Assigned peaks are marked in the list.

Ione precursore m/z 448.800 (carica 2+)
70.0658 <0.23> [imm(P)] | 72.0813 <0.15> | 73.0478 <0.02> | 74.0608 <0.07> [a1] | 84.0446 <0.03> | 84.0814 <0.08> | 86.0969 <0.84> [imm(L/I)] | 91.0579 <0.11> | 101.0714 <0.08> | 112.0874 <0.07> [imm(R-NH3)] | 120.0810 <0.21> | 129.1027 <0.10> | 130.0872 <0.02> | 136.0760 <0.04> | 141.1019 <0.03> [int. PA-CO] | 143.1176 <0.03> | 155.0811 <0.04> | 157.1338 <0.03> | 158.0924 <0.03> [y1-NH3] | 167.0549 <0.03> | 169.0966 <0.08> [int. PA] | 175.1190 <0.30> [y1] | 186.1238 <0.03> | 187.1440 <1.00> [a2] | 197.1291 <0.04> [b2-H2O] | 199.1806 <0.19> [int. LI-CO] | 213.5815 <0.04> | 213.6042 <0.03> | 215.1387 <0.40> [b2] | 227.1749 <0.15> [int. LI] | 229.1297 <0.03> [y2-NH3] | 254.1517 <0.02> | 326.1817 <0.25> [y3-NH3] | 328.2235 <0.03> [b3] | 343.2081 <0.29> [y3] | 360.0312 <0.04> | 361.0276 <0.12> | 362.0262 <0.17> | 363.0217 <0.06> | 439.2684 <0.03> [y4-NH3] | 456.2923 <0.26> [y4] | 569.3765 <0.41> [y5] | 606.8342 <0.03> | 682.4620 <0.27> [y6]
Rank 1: TLILIPAR
Chance of being right: 99%
Formula: C42H77N11O10
Explained intensity: 77%
Backbone bonds with an ion: 5 of 7
Protein: 3-deoxy-manno-octulosonate cytidylyltransferase (kdsB, A0A1I7MVK2)
Residues: 5-12
Measured neutral mass: 895.585 Da
Specificity: one end was not made by the enzyme

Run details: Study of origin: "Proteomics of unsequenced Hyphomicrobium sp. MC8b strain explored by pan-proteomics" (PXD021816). Material from Hyphomicrobium sp. MC8b was analysed. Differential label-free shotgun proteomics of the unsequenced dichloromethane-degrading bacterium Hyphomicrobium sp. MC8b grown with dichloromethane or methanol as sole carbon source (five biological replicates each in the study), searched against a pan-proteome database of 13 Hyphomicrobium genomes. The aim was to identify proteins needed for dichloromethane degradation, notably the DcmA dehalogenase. The protein sample was treated with trypsin for digestion. The mass spectrometer was Q Exactive HF.